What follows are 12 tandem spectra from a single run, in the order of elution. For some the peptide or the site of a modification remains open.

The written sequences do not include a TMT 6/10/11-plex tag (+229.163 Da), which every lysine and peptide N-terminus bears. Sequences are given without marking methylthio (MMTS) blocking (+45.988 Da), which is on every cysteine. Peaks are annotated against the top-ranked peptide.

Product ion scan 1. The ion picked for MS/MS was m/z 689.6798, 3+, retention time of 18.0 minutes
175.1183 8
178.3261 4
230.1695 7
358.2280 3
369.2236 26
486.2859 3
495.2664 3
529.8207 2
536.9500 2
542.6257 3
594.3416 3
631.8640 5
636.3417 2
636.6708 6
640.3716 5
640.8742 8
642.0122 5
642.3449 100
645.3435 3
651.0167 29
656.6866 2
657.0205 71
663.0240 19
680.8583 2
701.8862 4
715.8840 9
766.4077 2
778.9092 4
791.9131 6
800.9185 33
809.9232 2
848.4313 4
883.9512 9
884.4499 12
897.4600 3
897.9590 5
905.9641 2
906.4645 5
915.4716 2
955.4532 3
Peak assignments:
657.0205	precursor-H3PO4+++
800.9185	b_10-H3PO4++
369.2236	y_3
715.8840	b_8++
175.1183	y_1
230.1695	tag ion
594.3416	b_6++
358.2280	b_1
486.2859	b_2
766.4077	b_9++
529.8207	b_5++
Potential peptides: {"QQTNKENETS(+79.97)PPR": 0.95}
Chemical formula: C77[13C]8H142N23[15N]2O32P; Calculated monoisotopic mass: 2066.0199 Da; Bond coverage: 8 of 12; Taxon: Mus musculus

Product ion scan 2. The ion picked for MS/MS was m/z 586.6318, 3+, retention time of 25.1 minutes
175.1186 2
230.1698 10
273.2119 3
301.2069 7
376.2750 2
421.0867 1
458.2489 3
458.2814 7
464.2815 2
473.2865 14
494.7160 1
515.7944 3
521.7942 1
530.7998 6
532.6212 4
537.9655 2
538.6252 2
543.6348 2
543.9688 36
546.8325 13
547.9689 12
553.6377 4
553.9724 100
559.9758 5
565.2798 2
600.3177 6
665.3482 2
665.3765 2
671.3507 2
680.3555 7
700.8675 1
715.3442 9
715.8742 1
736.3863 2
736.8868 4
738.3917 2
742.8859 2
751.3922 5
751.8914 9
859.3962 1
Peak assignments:
553.9724	precursor-H3PO4+++
473.2865	y_7-H3PO4++
230.1698	tag ion
715.3442	b_5
680.3555	y_11-H3PO4++
301.2069	b_1
600.3177	b_4
530.7998	y_8-H3PO4++
273.2119	a_1
175.1186	y_1
665.3765	b_9++
859.3962	b_7
Potential peptides: {"APSDDGSLKS(+79.97)SR": 0.50, "APSDDGSLKSS(+79.97)R": 0.45}
Taxon: Mus musculus

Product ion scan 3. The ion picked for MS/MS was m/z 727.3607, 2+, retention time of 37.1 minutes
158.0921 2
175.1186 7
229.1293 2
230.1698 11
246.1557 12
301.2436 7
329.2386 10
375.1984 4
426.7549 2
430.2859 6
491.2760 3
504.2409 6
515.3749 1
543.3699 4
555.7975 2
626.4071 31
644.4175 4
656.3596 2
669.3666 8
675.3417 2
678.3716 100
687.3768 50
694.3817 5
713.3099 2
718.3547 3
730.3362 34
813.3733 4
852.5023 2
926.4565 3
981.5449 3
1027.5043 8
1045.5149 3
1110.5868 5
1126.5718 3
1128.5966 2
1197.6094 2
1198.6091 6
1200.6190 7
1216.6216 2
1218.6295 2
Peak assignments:
678.3716	precursor-H3PO4++
730.3362	y_6
626.4071	b_4-H3PO4
246.1557	y_2
230.1698	tag ion
329.2386	b_1
1027.5043	y_9-H3PO4
175.1186	y_1
301.2436	a_1
430.2859	b_2
504.2409	y_4
1110.5868	b_8-H3PO4
813.3733	y_7-H3PO4
543.3699	b_3
375.1984	y_3
718.3547	precursor-H2O++
926.4565	y_8-H3PO4
981.5449	b_7-H3PO4
852.5023	b_6-H3PO4
158.0921	y_1-NH3
713.3099	y_6-NH3
229.1293	y_2-NH3
515.3749	a_3
Potential peptides: {"VTLT(+79.97)PEEEAR": 0.99}
Chemical formula: C56[13C]4H102N14[15N]O24P; Calculated monoisotopic mass: 1452.7064 Da; Bond coverage: 8 of 9; Taxon: Mus musculus

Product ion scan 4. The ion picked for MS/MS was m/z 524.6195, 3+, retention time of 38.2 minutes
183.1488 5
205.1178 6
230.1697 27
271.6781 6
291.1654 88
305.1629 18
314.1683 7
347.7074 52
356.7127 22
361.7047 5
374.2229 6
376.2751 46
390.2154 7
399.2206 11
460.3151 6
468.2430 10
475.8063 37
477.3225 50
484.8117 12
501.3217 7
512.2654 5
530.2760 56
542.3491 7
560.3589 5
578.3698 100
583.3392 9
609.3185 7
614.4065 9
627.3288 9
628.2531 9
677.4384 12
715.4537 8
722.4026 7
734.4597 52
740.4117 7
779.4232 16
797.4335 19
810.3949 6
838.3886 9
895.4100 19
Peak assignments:
578.3698	y_3
530.2760	b_4-H3PO4
734.4597	y_5
477.3225	y_2
376.2751	y_1
230.1697	tag ion
797.4335	b_7-H3PO4
895.4100	b_7
677.4384	y_4
627.3288	b_5-H3PO4
838.3886	b_6
628.2531	b_4
740.4117	b_6-H3PO4
810.3949	a_6
374.2229	b_2
560.3589	y_3-H2O
Potential peptides: {"GSSS(+79.97)PLGVTTK": 0.55, "GSS(+79.97)SPLGVTTK": 0.40}
Taxon: Mus musculus

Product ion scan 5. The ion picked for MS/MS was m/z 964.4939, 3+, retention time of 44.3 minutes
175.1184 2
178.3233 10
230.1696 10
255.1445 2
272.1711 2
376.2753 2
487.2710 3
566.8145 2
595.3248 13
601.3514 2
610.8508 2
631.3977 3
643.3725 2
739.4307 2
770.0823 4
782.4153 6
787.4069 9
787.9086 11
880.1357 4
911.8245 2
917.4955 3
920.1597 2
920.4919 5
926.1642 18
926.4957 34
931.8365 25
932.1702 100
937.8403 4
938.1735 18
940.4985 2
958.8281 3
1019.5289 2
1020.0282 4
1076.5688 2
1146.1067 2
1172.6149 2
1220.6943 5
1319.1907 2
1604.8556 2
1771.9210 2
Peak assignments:
931.8365	precursor-H3PO4+++
595.3248	y_12++
787.9086	b_13++ isotope
230.1696	tag ion
787.4069	b_13++
782.4153	y_8
1220.6943	b_10-H3PO4
1020.0282	y_21-H3PO4++ isotope
487.2710	b_3
958.8281	precursor-NH3+++
255.1445	y_2-NH3
175.1184	y_1
610.8508	b_10-H3PO4++
566.8145	y_11++
643.3725	b_4
272.1711	y_2
739.4307	b_5-NH3
1019.5289	y_21-H3PO4++
1172.6149	y_12-NH3
1604.8556	b_14-H3PO4
Potential peptides: {"AADRLPNLAS(+79.97)PSAEGPPRPSPGTAPR": 0.90}
Chemical formula: C118[13C]4H201N37[15N]O41P; Calculated monoisotopic mass: 2890.4654 Da; Bond coverage: 8 of 25; Taxon: Mus musculus

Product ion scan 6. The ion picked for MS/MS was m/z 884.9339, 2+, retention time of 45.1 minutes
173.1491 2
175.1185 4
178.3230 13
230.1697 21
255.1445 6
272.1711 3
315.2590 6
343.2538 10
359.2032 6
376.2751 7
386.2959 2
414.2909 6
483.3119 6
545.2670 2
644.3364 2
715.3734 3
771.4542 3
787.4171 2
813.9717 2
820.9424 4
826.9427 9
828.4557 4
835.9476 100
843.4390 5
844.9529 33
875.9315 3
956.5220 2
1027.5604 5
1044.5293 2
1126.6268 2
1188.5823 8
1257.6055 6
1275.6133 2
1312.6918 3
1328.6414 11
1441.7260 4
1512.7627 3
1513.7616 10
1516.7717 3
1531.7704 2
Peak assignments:
835.9476	precursor-H3PO4++
230.1697	tag ion
1328.6414	y_14-H3PO4
343.2538	b_1
1188.5823	y_12
315.2590	a_1
1257.6055	y_13-H3PO4
414.2909	b_2
255.1445	y_2-NH3
483.3119	b_3-H3PO4
359.2032	y_3
1027.5604	b_9-H3PO4
843.4390	b_7-H3PO4
175.1185	y_1
828.4557	y_8
272.1711	y_2
715.3734	y_7
1312.6918	b_12-H3PO4
875.9315	precursor-H2O++
956.5220	b_8-H3PO4
1044.5293	y_10
1126.6268	b_10-H3PO4
545.2670	y_5
386.2959	a_2
644.3364	y_6
Potential peptides: {"LAS(+79.97)GSSELAVGESPR": 0.98}
Chemical formula: C68[13C]4H123N19[15N]O29P; Calculated monoisotopic mass: 1767.8607 Da; Bond coverage: 11 of 14; Taxon: Mus musculus

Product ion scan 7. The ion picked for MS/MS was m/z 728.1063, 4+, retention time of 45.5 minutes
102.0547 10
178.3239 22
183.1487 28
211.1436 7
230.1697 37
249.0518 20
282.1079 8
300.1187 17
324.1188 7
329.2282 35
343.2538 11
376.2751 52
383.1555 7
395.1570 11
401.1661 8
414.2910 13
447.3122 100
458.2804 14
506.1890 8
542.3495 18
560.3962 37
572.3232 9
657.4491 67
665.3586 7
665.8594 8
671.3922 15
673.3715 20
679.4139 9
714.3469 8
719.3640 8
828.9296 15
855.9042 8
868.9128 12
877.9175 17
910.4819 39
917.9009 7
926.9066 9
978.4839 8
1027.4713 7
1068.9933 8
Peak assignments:
447.3122	y_2
657.4491	y_4
376.2751	y_1
910.4819	b_7-H3PO4
560.3962	y_3
230.1697	tag ion
329.2282	y_4++
183.1487	internal PI-CO
673.3715	b_4
877.9175	b_14-H3PO4++
300.1187	internal PSD
458.2804	b_2
343.2538	b_1
102.0547	E immonium
572.3232	b_3
926.9066	b_14++
401.1661	internal PSDT
282.1079	internal PSD-H2O
714.3469	b_11-H3PO4++
211.1436	internal PI
1027.4713	b_17-H3PO4++
917.9009	b_14-H2O++
Potential peptides: {"LDNTPAS(+79.97)PPRS(+79.97)PTEPSDTPIAK": 0.95}
Chemical formula: C114[13C]8H201N29[15N]2O46P2; Calculated monoisotopic mass: 2908.4026 Da; Bond coverage: 9 of 21; Taxon: Mus musculus

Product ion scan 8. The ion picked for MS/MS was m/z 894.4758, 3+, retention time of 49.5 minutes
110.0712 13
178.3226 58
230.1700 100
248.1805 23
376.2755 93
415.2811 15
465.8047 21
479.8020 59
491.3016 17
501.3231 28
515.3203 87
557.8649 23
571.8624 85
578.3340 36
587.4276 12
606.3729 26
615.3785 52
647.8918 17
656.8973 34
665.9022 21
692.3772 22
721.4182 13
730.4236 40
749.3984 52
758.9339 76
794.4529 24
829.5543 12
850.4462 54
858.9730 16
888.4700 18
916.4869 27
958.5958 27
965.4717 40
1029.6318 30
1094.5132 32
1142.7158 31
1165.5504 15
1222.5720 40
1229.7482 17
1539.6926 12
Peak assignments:
230.1700	tag ion
376.2755	y_1
515.3203	b_5++
571.8624	b_6++
758.9339	b_10++
479.8020	b_4++
850.4462	y_6
615.3785	b_7++
749.3984	y_5
1222.5720	y_10
965.4717	y_7
730.4236	b_9++
578.3340	y_3
656.8973	b_8-H2O++
1094.5132	y_8
1142.7158	b_6
1029.6318	b_5
916.4869	b_13++
958.5958	b_4
606.3729	b_7-H2O++
794.4529	b_11++
692.3772	y_4
665.9022	b_8++
888.4700	precursor-H2O+++
491.3016	y_2
1229.7482	b_7
858.9730	b_12++
1165.5504	y_9
415.2811	b_3++
721.4182	b_9-H2O++
829.5543	b_3
1539.6926	y_13
587.4276	b_1
Potential peptides: {"KLEEALSTEGAEDTGNSDK": 0.99}
Chemical formula: C104[13C]12H192N25[15N]3O43; Calculated monoisotopic mass: 2680.4012 Da; Bond coverage: 17 of 18; Taxon: Mus musculus

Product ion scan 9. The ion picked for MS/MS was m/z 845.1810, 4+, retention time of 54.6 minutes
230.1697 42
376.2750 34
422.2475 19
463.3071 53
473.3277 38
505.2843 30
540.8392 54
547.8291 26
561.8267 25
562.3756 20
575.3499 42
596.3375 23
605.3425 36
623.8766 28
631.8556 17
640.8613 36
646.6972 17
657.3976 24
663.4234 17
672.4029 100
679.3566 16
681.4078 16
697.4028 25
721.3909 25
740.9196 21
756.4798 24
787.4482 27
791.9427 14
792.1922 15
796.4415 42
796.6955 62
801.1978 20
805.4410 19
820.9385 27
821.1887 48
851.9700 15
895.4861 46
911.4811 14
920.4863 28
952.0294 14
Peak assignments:
672.4029	y_11-H3PO4++
540.8392	y_8++
230.1697	tag ion
575.3499	y_9-H3PO4++
473.3277	y_2
640.8613	b_10-H3PO4++
605.3425	b_9-H3PO4++
376.2750	y_1
505.2843	b_7-H3PO4++
623.8766	y_10-H3PO4++
697.4028	b_11-H3PO4++
721.3909	y_11++
561.8267	b_8-H3PO4++
756.4798	y_5
740.9196	b_12-H3PO4++
422.2475	b_5++
805.4410	b_13-H3PO4++
Potential peptides: {"RLQESPS(+79.97)LSALSETQPPS(+79.97)PARPSVPK": 0.50, "RLQES(+79.97)PSLSALSETQPPS(+79.97)PARPSVPK": 0.35}
Taxon: Mus musculus

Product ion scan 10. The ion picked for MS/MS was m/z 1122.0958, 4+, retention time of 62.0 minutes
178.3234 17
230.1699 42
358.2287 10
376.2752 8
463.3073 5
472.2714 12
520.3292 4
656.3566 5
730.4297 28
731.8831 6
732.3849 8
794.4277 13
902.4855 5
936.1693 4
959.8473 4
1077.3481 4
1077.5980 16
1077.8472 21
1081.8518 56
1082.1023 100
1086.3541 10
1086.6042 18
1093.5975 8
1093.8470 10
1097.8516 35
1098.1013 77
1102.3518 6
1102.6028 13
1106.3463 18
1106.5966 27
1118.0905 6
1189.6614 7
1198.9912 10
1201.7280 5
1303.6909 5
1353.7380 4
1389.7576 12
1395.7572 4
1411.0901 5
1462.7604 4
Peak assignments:
230.1699	tag ion
730.4297	y_5-CH4SO
794.4277	y_5
472.2714	b_2
358.2287	b_1
376.2752	y_1
732.3849	b_12-H3PO4++ isotope
731.8831	b_12-H3PO4++
463.3073	y_2
1201.7280	y_7-CH4SO
656.3566	b_4
1462.7604	b_12-H3PO4
Potential peptides: {"QNPSPGARLS(+79.97)QDKQSLAEEQVTAFVNKPSM(+15.99)SK": 0.45, "QNPS(+79.97)PGARLSQDKQSLAEEQVTAFVNKPSM(+15.99)SK": 0.10}

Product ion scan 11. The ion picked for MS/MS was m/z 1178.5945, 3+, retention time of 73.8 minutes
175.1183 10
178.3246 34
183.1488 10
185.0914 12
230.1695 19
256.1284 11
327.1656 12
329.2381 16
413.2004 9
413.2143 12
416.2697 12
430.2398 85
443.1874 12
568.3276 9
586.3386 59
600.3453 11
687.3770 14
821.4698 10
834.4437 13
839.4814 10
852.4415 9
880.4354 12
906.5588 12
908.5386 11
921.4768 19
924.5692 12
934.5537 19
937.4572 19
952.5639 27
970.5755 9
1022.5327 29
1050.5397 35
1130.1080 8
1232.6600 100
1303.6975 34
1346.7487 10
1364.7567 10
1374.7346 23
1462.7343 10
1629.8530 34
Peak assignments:
1232.6600	y_12
430.2398	y_4
586.3386	b_4-H3PO4
1050.5397	b_8
1303.6975	y_13
1629.8530	y_17
1022.5327	y_10
952.5639	b_8-H3PO4
1374.7346	y_14
230.1695	tag ion
937.4572	b_7
921.4768	y_9
329.2381	b_1
687.3770	y_7
834.4437	y_8
413.2143	y_4-NH3
185.0914	internal PS
880.4354	b_6
327.1656	internal PSAA
443.1874	internal PSGNS
416.2697	b_2
256.1284	internal PSA
600.3453	y_6
1364.7567	b_12-H3PO4
175.1183	y_1
839.4814	b_7-H3PO4
1462.7343	b_12
413.2004	internal PSID
852.4415	a_6
Potential peptides: {"VSTS(+79.97)PVGLPSIDPSGNSPSAAAPLTSFSGIPGTR": 0.90, "VST(+79.97)SPVGLPSIDPSGNSPSAAAPLTSFSGIPGTR": 0.10}
Chemical formula: C148[13C]4H247N39[15N]O54P; Calculated monoisotopic mass: 3532.7653 Da; Bond coverage: 17 of 33

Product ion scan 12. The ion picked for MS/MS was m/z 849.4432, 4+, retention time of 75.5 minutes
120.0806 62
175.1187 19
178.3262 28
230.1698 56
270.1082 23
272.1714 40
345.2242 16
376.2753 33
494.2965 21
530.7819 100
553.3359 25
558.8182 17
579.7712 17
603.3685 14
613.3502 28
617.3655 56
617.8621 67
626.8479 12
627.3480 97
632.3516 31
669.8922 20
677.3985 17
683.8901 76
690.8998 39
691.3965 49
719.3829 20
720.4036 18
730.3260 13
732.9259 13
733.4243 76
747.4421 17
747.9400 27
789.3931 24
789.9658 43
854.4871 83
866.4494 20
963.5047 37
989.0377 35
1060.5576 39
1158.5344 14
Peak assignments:
530.7819	y_10-H3PO4++
627.3480	b_7++
854.4871	b_11++
683.8901	b_8++
733.4243	b_9++
120.0806	F immonium
230.1698	tag ion
789.9658	b_10++
272.1714	y_2
1060.5576	y_10-H3PO4
963.5047	y_9-H3PO4
989.0377	b_14++
632.3516	y_6-H3PO4
270.1082	internal PGD
494.2965	b_5++
866.4494	y_8-H3PO4
719.3829	y_7-H3PO4
175.1187	y_1
558.8182	b_6++
579.7712	y_10++
1158.5344	y_10
730.3260	y_6
Potential peptides: {"GIKDDEHIVLEPGDLFPPFSPPPS(+79.97)PR": 0.99}
Chemical formula: C148[13C]8H239N34[15N]2O46P; Calculated monoisotopic mass: 3393.7416 Da; Bond coverage: 12 of 25; Taxon: Mus musculus

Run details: Taxon: Mus musculus. The sample: strain: C57BL/6J; material: quadriceps muscle; extract: TiO2 phosphopeptide enrichment (acetyl-lysine flow-through); sex: female; mixed groups: young, aged, aged + Corylin, pooled reference. Digestion enzyme: trypsin. Mass spectrometer: Orbitrap Fusion Lumos.